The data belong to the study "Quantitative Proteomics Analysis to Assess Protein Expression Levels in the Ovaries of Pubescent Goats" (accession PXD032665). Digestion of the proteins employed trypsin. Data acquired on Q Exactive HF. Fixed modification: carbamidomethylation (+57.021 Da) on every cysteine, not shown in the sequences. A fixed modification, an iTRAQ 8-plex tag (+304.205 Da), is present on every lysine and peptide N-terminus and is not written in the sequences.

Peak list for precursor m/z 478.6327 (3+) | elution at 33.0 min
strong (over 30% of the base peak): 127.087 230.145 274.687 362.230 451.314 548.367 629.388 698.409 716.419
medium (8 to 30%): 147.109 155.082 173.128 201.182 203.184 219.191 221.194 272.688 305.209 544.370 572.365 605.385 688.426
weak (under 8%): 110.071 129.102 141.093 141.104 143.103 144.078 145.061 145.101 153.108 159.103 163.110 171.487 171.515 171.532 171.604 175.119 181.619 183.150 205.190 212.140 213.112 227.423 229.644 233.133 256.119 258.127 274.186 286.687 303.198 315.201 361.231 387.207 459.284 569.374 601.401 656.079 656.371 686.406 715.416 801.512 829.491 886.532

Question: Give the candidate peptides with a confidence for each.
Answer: GPIGSIGPK 99%

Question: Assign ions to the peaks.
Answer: 362.230 = b1 | 451.314 = y1 | 274.687 = y2^2+ | 698.409 = b5-H2O | 716.419 = b5 | 629.388 = b4 | 548.367 = y2 | 127.087 = int(GP-CO) | 605.385 = y3 | 572.365 = b3 | 305.209 = intact tag | 688.426 = a5 | 544.370 = a3 | 155.082 = int(GP) | 459.284 = b2 | 303.198 = y3^2+ | 145.061 = int(GS) | 886.532 = b7

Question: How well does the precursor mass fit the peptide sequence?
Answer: The error is -7.0 ppm relative to the theoretical m/z of 478.6361.

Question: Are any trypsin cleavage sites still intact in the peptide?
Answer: No missed sites.

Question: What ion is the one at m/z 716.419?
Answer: The annotation at m/z 716.419 is b5, which stands for the first 5 residues (GPIGS), charge 1+.